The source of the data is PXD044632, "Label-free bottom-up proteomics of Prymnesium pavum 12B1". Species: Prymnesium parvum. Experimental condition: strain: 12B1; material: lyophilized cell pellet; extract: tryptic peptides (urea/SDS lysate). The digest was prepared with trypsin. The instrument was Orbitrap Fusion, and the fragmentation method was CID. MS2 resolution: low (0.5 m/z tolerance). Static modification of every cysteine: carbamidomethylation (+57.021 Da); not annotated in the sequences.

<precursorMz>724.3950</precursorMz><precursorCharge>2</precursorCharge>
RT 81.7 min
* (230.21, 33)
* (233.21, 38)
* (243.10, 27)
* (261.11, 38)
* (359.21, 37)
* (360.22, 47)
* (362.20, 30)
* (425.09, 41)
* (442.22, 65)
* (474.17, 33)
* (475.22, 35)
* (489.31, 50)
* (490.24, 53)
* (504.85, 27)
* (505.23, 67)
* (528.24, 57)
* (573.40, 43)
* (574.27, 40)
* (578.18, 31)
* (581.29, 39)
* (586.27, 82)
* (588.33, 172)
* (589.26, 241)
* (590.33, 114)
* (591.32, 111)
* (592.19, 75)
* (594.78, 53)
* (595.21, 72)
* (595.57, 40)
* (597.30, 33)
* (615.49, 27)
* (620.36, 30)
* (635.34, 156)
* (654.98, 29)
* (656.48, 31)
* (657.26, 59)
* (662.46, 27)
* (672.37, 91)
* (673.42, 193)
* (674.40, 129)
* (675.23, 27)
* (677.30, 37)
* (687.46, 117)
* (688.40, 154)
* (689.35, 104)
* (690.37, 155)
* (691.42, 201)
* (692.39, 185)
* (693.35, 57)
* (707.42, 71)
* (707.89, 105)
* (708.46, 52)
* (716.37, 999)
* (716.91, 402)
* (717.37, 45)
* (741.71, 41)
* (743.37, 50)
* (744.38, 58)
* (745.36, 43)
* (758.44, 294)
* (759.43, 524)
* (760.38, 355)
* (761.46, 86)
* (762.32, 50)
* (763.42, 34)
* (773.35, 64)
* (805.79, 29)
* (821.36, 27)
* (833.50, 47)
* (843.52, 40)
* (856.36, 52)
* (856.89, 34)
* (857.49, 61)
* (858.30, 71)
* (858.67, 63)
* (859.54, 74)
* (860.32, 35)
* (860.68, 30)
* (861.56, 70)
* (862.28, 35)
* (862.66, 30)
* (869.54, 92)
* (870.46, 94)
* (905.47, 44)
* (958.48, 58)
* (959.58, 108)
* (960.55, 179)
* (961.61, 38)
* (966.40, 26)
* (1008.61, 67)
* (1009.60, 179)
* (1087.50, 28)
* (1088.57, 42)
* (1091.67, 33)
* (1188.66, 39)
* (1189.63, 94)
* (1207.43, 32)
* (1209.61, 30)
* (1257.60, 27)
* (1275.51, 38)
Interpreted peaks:
233.21 a2+
243.10 b2-H2O+
261.11 b2+
359.21 y3+
362.20 b3+
490.24 b4+
573.40 b5-H2O+
588.33 y5+
591.32 b5+
672.37 b6-H2O+
673.42 b6-NH3+
687.46 y6+
690.37 b6+
716.37 precursor-NH3++
743.37 b7-H2O+
744.38 b7-NH3+
758.44 y7+
761.46 b7+
762.32 b7+ 13C
843.52 b8-NH3+
857.49 y8+
958.48 y9+
Best hit: LFTQTVAVNDALR
Assignment confidence: 99%
Calculated monoisotopic mass: 1446.7831 Da
Matched intensity: 32%
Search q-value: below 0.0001
Source protein: ATP synthase subunit 5, mitochondrial (AB1Y20_004323, A0AB34IYH1)
Position in protein: 69-81
Protein's organism: Prymnesium parvum
Precursor neutral mass: 1446.775 Da
Stretches of unproven order: L1-F2, N9-D10, A11-R13